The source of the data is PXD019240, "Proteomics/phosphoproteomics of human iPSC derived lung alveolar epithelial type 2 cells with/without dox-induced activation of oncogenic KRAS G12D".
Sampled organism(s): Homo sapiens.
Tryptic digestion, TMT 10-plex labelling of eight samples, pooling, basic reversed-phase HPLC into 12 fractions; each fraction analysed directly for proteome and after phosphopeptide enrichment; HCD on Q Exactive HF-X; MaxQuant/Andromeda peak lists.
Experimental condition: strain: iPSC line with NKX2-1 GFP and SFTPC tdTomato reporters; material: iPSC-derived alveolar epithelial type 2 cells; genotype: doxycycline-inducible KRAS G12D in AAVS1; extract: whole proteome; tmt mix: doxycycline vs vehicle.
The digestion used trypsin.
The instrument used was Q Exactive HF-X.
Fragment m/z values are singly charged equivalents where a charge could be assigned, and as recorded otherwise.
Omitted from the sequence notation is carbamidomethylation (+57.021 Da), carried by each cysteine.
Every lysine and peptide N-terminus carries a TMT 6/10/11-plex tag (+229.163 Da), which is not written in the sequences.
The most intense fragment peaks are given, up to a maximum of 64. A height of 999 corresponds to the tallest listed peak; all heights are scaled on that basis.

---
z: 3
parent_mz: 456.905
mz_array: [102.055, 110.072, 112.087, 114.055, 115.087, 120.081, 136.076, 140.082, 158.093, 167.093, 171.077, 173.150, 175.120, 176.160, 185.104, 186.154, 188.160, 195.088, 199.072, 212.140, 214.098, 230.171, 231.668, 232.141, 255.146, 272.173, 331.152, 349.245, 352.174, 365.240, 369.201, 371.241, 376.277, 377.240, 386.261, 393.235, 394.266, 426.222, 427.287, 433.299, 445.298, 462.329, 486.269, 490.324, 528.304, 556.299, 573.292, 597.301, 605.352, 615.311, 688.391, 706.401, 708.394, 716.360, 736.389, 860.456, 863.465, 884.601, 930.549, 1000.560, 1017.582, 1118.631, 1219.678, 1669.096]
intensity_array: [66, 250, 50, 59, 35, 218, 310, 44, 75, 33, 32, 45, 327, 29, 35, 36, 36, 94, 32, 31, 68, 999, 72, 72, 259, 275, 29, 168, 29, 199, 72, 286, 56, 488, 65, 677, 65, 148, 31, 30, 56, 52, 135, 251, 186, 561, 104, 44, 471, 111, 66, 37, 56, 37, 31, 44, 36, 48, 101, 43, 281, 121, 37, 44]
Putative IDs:
  YYPTEDVPR	99%
PTMs: only the fixed ones | Monoisotopic mass: 1367.6924 Da | Share of listed intensity explained: 52% | Cleavages seen: 8 of 8 | Protein match: Large ribosomal subunit protein eL6 (RPL6, Q02878) | Protein positions: 115-123 | Order taken from the database: none
Fragment matches:
102.055,Imm-E
112.087,Imm-R-NH3
136.076,Imm-Y
158.093,y1-NH3
175.120,y1
230.171,whole tag
255.146,y2-NH3
272.173,y2
365.240,a1
371.241,y3
393.235,b1
486.269,y4
528.304,a2
556.299,b2
597.301,y5-H2O
615.311,y5
716.360,y6
736.389,b4-H2O